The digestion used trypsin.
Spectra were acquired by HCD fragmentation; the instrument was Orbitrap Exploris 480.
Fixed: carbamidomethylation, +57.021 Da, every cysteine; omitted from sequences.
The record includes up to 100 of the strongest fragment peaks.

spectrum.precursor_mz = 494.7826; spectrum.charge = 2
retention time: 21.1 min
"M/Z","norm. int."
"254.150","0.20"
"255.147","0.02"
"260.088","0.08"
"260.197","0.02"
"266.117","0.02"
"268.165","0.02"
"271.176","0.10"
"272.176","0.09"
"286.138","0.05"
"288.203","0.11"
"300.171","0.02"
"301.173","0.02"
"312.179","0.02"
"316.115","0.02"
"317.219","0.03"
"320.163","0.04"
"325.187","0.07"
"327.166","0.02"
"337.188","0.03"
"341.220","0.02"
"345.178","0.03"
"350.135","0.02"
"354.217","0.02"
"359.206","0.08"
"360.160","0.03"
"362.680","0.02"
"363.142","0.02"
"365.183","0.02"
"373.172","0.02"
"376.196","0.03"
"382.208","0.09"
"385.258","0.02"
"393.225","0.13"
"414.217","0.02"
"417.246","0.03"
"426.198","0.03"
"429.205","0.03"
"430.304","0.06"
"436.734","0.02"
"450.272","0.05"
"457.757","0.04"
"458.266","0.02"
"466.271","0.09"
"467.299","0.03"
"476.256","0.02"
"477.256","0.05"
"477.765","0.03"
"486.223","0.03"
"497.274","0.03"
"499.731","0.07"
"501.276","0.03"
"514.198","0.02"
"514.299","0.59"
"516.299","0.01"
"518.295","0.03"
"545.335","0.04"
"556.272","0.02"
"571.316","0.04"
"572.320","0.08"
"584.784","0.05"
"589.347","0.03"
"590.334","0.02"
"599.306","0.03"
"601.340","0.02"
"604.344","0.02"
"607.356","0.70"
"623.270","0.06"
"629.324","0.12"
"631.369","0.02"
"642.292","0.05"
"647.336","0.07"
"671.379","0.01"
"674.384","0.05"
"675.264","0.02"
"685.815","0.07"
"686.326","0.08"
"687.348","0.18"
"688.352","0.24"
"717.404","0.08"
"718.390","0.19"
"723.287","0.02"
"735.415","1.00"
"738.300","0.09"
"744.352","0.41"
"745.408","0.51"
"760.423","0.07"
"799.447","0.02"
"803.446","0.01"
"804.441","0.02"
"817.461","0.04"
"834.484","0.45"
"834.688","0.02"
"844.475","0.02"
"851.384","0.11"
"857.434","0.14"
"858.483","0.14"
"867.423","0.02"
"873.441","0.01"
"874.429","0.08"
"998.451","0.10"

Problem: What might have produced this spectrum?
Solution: GPVQLTFAR
Probability correct: 99%

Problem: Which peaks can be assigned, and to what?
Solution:
254.15 b3
320.16 internal TFA
325.19 internal PVQ
341.22 internal VQL
359.21 y6-H2O²⁺
365.18 b4-NH3
376.20 y3-NH3
382.21 b4
393.23 y3
457.76 y8-NH3²⁺
466.27 y8²⁺
476.26 y4-H2O
589.35 y5-H2O
590.33 y5-NH3
607.36 y5
717.40 y6-H2O
718.39 y6-NH3
735.42 y6
817.46 y7-NH3
834.48 y7
Likely interfering peptide: LSDGLFLDCCRK (3+, m/z 495.24): b4 373.17, y5 738.30, y6 851.38, y7 998.45